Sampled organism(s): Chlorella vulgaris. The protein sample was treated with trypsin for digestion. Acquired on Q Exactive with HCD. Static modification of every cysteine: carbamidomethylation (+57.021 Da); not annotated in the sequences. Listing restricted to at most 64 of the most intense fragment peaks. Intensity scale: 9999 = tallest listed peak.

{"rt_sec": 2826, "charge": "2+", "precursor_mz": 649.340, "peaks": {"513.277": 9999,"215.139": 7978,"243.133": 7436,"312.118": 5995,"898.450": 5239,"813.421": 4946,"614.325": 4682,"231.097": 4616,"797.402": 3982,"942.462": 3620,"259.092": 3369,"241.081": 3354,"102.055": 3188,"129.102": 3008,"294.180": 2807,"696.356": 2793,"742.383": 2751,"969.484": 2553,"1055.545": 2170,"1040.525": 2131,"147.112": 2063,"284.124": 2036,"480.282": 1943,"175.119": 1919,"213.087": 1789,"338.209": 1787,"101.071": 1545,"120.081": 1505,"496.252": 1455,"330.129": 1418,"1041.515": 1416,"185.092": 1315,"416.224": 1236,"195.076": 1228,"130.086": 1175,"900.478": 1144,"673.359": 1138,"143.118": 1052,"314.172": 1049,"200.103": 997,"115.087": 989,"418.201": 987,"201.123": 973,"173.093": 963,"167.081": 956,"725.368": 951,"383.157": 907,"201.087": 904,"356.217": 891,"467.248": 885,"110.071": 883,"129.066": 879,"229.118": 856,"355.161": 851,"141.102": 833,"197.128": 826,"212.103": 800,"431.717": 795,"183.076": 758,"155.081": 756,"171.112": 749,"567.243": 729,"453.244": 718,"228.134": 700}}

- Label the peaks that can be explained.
  y1 +R = 175.119; y4 +PSG = 416.224; y5 +P = 513.277; y6 +T = 614.325; y7 +Q = 742.383; y8 +A = 813.421; y9 +E = 942.462; y10 +L = 1055.545; b2 +EI = 243.133; b3 +L = 356.217; y5-NH3 = 496.252; b3-H2O = 338.209; b4-H2O = 467.248; a1 = 102.055; a2 = 215.139; int PS-H2O = 167.081; int EA-CO = 173.093; int EA-H2O = 183.076; int PS = 185.092; int AQ = 200.103; int EA = 201.087; int LEA = 314.172; Q immonium = 101.071

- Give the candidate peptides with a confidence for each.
  EILEAQTPPSGR
Match confidence: secure, 99%